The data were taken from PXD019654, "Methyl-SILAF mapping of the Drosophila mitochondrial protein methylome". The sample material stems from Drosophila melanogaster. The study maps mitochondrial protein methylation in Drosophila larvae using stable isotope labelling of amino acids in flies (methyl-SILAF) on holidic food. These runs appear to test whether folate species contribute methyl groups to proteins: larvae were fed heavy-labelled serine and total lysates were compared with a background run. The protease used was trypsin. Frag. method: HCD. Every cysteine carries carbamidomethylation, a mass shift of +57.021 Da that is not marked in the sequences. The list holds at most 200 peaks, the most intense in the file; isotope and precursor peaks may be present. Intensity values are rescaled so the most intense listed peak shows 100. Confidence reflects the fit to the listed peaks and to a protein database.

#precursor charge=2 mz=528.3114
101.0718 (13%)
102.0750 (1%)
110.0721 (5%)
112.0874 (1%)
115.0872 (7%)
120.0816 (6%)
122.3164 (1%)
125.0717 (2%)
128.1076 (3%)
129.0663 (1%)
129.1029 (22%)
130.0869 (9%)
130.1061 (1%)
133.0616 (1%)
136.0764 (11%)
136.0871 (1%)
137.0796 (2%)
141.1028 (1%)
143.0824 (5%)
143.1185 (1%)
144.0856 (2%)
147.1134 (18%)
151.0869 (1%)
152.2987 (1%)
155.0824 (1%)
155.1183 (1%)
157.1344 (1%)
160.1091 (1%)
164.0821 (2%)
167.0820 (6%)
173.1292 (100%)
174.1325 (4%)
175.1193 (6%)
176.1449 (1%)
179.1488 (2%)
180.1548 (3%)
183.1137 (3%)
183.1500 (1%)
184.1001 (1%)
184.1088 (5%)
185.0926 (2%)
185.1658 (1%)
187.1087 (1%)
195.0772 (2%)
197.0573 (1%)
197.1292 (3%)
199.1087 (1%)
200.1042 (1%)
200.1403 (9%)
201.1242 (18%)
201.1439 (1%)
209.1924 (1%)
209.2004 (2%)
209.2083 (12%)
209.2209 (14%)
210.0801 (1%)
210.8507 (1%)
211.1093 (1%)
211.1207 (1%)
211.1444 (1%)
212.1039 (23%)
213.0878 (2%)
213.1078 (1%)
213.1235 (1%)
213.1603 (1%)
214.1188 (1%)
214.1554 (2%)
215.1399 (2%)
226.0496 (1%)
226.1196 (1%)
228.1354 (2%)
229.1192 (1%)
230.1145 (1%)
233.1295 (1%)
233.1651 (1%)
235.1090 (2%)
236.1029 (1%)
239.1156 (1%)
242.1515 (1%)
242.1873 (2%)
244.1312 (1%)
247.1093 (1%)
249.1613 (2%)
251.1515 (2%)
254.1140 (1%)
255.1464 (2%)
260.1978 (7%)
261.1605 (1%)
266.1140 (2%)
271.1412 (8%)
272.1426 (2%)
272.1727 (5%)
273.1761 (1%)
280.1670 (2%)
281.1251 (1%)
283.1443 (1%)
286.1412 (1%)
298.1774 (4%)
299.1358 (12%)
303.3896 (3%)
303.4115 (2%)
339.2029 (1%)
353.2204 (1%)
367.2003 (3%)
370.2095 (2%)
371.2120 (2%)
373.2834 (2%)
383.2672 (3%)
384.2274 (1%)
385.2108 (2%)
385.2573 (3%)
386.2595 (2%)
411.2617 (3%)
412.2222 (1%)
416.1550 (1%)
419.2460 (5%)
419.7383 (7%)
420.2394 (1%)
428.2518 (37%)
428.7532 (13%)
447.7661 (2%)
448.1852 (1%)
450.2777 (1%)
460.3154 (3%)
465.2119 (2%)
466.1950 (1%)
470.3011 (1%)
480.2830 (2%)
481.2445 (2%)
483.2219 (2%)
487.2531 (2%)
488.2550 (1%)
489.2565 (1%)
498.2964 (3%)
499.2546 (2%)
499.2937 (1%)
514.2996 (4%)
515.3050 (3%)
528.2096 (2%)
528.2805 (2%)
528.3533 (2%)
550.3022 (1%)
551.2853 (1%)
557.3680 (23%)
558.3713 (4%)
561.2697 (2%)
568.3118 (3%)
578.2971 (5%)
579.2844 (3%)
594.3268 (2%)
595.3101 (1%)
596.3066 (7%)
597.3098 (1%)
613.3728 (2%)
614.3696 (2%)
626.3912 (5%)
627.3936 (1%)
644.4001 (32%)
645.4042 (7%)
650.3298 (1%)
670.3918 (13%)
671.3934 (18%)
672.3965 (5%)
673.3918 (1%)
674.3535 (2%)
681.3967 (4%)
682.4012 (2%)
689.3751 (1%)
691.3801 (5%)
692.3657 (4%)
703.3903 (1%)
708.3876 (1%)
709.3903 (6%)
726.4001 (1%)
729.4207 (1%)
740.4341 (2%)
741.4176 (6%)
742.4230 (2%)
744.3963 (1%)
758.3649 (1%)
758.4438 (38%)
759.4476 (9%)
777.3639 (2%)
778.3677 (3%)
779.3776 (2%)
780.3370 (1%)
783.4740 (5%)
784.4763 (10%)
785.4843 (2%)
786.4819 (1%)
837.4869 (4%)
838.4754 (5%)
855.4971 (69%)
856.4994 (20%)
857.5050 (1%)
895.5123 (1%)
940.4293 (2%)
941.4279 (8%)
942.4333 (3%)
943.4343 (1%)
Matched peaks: 147.1134 -> y1 +K, 260.1978 -> y2 +L, 373.2834 -> y3 +L, 460.3154 -> y4 +S, 557.3680 -> y5 +P, 644.4001 -> y6 +S, 758.4438 -> y7 +N, 855.4971 -> y8 +P, 428.2518 -> y8++, 201.1242 -> b2 +SL, 298.1774 -> b3 +P, 412.2222 -> b4 +N, 499.2546 -> b5 +S, 596.3066 -> b6 +P, 129.1029 -> y1-H2O, 130.0869 -> y1-NH3, 242.1873 -> y2-H2O, 626.3912 -> y6-H2O, 740.4341 -> y7-H2O, 741.4176 -> y7-NH3, 371.2120 -> y7-NH3++, 837.4869 -> y8-H2O, 838.4754 -> y8-NH3, 419.2460 -> y8-H2O++, 419.7383 -> y8-NH3++, 183.1137 -> b2-H2O, 280.1670 -> b3-H2O, 481.2445 -> b5-H2O, 578.2971 -> b6-H2O, 579.2844 -> b6-NH3, 173.1292 -> a2, 384.2274 -> a4, 568.3118 -> a6, 167.0820 -> internal SP-H2O, 183.1500 -> internal LP-CO, 184.1088 -> internal PN-CO, 185.0926 -> internal SP, 211.1444 -> internal LP, 212.1039 -> internal PN, 281.1251 -> internal PNS-H2O, 299.1358 -> internal PNS, 385.2108 -> internal SPSL, 411.2617 -> internal PSLL, 483.2219 -> internal PNSPS, 130.1061 -> y1-H2O isotope, 174.1325 -> a2 isotope, 213.1078 -> internal PN isotope, 420.2394 -> y8-NH3++ isotope, 428.7532 -> y8++ isotope, 558.3713 -> y5 isotope, 597.3098 -> b6 isotope, 627.3936 -> y6-H2O isotope, 645.4042 -> y6 isotope, 742.4230 -> y7-NH3 isotope, 759.4476 -> y7 isotope, 856.4994 -> y8 isotope, 857.5050 -> y8 2nd isotope
Peptide candidates:
1. SLPNSPSLLK, near certain
Mods: none | Monoisotopic mass: 1054.6023 Da | Precursor mass error: +5.7 ppm | Share of listed intensity explained: 61% | Neutral mass: 1054.608 Da